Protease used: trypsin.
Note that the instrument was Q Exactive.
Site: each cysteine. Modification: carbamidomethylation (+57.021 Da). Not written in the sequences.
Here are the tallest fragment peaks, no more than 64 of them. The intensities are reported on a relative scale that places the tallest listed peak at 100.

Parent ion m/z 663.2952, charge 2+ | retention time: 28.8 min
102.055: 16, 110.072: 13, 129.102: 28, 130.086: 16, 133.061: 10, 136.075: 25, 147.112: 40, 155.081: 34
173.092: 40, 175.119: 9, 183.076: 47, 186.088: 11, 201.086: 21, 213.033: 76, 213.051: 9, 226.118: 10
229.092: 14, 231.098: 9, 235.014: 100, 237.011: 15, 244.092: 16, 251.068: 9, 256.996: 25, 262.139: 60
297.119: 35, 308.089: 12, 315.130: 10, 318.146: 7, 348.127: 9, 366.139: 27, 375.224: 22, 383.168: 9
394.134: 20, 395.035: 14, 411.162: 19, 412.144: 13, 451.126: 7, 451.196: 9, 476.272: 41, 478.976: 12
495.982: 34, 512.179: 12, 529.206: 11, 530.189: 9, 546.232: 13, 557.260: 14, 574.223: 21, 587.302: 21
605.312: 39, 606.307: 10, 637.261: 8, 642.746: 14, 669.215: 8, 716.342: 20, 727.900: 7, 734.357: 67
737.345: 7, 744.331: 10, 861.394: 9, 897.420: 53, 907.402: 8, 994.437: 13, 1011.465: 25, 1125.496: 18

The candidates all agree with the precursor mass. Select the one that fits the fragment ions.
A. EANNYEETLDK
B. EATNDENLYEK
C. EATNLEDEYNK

The peptide is EANNYEETLDK (A).

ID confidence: confident, 99%
Labelled peaks: y1 at 147.112; y2 at 262.139; y3 at 375.224; y4 at 476.272; y5 at 605.312; y6 at 734.357; y7 at 897.420; y8 at 1011.465; y9 at 1125.496; b2 at 201.086; b3 at 315.130; y1-H2O at 129.102; y1-NH3 at 130.086; y5-H2O at 587.302; y6-H2O at 716.342; y8-NH3 at 994.437; b2-H2O at 183.076; b3-H2O at 297.119; b4-H2O at 411.162; b4-NH3 at 412.144; b5-H2O at 574.223; a1 at 102.055; a2 at 173.092; internal AN at 186.088; internal NN at 229.092; internal ET at 231.098; Imm-Y at 136.075